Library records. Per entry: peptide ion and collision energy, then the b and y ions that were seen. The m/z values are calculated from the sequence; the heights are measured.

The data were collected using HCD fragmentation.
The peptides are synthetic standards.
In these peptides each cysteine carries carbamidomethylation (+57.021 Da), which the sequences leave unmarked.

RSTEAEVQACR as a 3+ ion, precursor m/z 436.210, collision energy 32
Mz:674.310 | rel:999 | ann:b6,
Mz:534.245 | rel:763 | ann:y4,
Mz:406.187 | rel:493 | ann:y3,
Mz:545.268 | rel:450 | ann:b5,
Mz:474.231 | rel:434 | ann:b4,
Mz:633.314 | rel:245 | ann:y5,
Mz:175.119 | rel:134 | ann:y1,
Mz:335.150 | rel:115 | ann:y2,
Mz:773.379 | rel:80 | ann:b7,
Mz:345.188 | rel:53 | ann:b3,
Mz:762.356 | rel:40 | ann:y6,
Mz:267.626 | rel:13 | ann:y4^2,
Mz:244.140 | rel:13 | ann:b2,
Mz:317.160 | rel:12 | ann:y5^2,
Mz:203.597 | rel:10 | ann:y3^2,
Mz:273.138 | rel:10 | ann:b5^2,
Mz:337.659 | rel:9 | ann:b6^2,
Mz:237.619 | rel:9 | ann:b4^2,
Mz:901.437 | rel:7 | ann:b8,
Mz:833.393 | rel:7 | ann:y7,
Mz:387.193 | rel:4 | ann:b7^2,
Mz:168.078 | rel:2 | ann:y2^2

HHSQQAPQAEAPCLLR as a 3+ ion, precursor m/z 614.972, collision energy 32
Mz:689.311 | rel:999 | ann:b6,
Mz:658.370 | rel:880 | ann:y5,
Mz:929.487 | rel:621 | ann:y8,
Mz:729.408 | rel:450 | ann:y6,
Mz:309.641 | rel:445 | ann:b5^2,
Mz:858.450 | rel:417 | ann:y7,
Mz:577.803 | rel:335 | ann:y10^2,
Mz:1154.599 | rel:304 | ann:y10,
Mz:329.689 | rel:263 | ann:y5^2,
Mz:345.159 | rel:262 | ann:b6^2,
Mz:618.274 | rel:246 | ann:b5,
Mz:275.125 | rel:238 | ann:b2,
Mz:457.715 | rel:217 | ann:b8^2,
Mz:493.234 | rel:180 | ann:b9^2,
Mz:1057.546 | rel:151 | ann:y9,
Mz:175.119 | rel:138 | ann:y1,
Mz:490.216 | rel:119 | ann:b4,
Mz:393.686 | rel:108 | ann:b7^2,
Mz:914.423 | rel:78 | ann:b8,
Mz:561.318 | rel:75 | ann:y4,
Mz:557.755 | rel:71 | ann:b10^2,
Mz:365.207 | rel:59 | ann:y6^2,
Mz:245.611 | rel:46 | ann:b4^2,
Mz:985.460 | rel:42 | ann:b9,
Mz:288.203 | rel:39 | ann:y2,
Mz:1185.540 | rel:36 | ann:b11,
Mz:401.287 | rel:36 | ann:y3,
Mz:362.157 | rel:30 | ann:b3,
Mz:1114.502 | rel:30 | ann:b10,
Mz:529.277 | rel:16 | ann:y9^2,
Mz:613.322 | rel:14 | ann:y11^2,
Mz:593.273 | rel:13 | ann:b11^2,
Mz:1225.636 | rel:10 | ann:y11

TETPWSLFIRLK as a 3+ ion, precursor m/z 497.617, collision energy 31
Mz:580.353 | rel:999 | ann:y9^2,
Mz:231.098 | rel:859 | ann:b2,
Mz:876.567 | rel:804 | ann:y7,
Mz:676.450 | rel:800 | ann:y5,
Mz:630.877 | rel:781 | ann:y10^2,
Mz:1062.646 | rel:361 | ann:y8,
Mz:789.535 | rel:348 | ann:y6,
Mz:529.382 | rel:339 | ann:y4,
Mz:531.827 | rel:223 | ann:y8^2,
Mz:416.298 | rel:134 | ann:y3,
Mz:332.145 | rel:124 | ann:b3,
Mz:338.729 | rel:103 | ann:y5^2,
Mz:147.113 | rel:57 | ann:y1,
Mz:438.787 | rel:52 | ann:y7^2,
Mz:695.398 | rel:49 | ann:y11^2,
Mz:395.271 | rel:48 | ann:y6^2,
Mz:1159.699 | rel:38 | ann:y9,
Mz:260.197 | rel:31 | ann:y2,
Mz:702.309 | rel:14 | ann:b6,
Mz:265.195 | rel:12 | ann:y4^2

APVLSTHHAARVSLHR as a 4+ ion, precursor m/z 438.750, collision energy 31
Mz:686.371 | rel:999 | ann:y12^2,
Mz:495.611 | rel:825 | ann:y13^3,
Mz:523.802 | rel:755 | ann:y9^2,
Mz:742.913 | rel:488 | ann:y13^2,
Mz:457.917 | rel:456 | ann:y12^3,
Mz:455.272 | rel:410 | ann:y8^2,
Mz:528.634 | rel:295 | ann:y14^3,
Mz:175.119 | rel:277 | ann:y1,
Mz:592.331 | rel:266 | ann:y10^2,
Mz:642.855 | rel:258 | ann:y11^2,
Mz:395.223 | rel:254 | ann:y10^3,
Mz:349.537 | rel:249 | ann:y9^3,
Mz:169.097 | rel:163 | ann:b2,
Mz:428.906 | rel:134 | ann:y11^3,
Mz:419.754 | rel:75 | ann:y7^2,
Mz:792.448 | rel:68 | ann:y14^2,
Mz:611.362 | rel:44 | ann:y5,
Mz:560.985 | rel:43 | ann:y15^3,
Mz:512.294 | rel:23 | ann:y4,
Mz:664.365 | rel:20 | ann:b13^2,
Mz:268.166 | rel:18 | ann:b3,
Mz:312.178 | rel:11 | ann:y2